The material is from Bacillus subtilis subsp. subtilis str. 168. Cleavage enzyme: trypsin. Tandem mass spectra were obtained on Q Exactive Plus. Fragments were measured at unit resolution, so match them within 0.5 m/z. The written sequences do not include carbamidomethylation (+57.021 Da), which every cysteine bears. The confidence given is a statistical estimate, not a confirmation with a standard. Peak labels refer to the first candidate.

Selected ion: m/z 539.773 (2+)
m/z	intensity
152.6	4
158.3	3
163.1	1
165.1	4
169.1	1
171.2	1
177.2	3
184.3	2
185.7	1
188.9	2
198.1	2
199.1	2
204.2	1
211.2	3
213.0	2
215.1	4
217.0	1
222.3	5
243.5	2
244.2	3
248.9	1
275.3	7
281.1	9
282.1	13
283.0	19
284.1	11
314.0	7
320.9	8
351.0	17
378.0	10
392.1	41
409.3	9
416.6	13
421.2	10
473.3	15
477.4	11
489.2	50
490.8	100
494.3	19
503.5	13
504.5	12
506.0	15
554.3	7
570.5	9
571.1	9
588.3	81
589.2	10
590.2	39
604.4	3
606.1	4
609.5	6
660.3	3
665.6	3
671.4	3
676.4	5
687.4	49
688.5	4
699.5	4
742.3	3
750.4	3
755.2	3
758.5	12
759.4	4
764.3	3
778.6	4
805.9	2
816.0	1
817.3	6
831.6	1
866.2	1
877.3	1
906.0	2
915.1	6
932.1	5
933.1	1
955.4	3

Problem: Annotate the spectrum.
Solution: 489.2 is y4; 588.3 is y5; 687.4 is y6; 758.5 is y7; 392.1 is b3; 590.2 is b5; 817.3 is b7; 589.2 is y5 M+1; 688.5 is y6 M+1; 759.4 is y7 M+1

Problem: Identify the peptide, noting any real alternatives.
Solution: [+27.9949]-EYAVVNLDK
Reliability: fairly confident

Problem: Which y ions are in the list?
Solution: y4, y5, y6 and y7.

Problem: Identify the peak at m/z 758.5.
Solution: m/z 758.5: y7, the last 7 residues (AVVNLDK), charge 1+.

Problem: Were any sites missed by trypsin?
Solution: There are none.